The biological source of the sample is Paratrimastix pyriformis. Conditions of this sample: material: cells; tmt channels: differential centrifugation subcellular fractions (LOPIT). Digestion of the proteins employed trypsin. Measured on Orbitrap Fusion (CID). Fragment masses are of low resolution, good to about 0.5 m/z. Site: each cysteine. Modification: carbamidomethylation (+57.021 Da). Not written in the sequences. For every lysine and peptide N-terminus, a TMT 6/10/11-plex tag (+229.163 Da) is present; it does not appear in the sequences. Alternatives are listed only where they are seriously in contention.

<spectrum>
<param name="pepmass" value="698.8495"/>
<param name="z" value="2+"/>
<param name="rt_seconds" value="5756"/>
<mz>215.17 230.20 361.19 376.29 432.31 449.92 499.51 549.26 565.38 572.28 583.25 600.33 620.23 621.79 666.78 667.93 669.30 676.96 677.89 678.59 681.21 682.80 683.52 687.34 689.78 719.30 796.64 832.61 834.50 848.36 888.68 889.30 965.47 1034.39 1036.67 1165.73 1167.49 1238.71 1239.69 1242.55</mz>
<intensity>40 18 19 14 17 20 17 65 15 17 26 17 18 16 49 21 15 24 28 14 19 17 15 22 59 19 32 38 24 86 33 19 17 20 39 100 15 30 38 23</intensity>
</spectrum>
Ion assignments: 361.19 = b1; 432.31 = b2; 549.26 = y4; 620.23 = b4; 689.78 = parent-H2O²⁺; 719.30 = b5; 834.50 = y7; 848.36 = b6; 965.47 = y8; 1034.39 = b7; 1036.67 = y9
Proposed peptides:
1) MAMGVEWSTR	0.99
Modifications: only the fixed ones
Monoisotopic mass: 1395.6842 Da
Error: +0.2 ppm
Share of listed intensity explained: 34%
Cleavages seen: 7 of 9
Protein: TmcB/TmcC TPR repeats domain-containing protein (PAPYR_9430, A0ABQ8UCG6)
Location: 442-451
Neutral mass: 1395.684 Da
Residues whose order the peaks leave open: S8-R10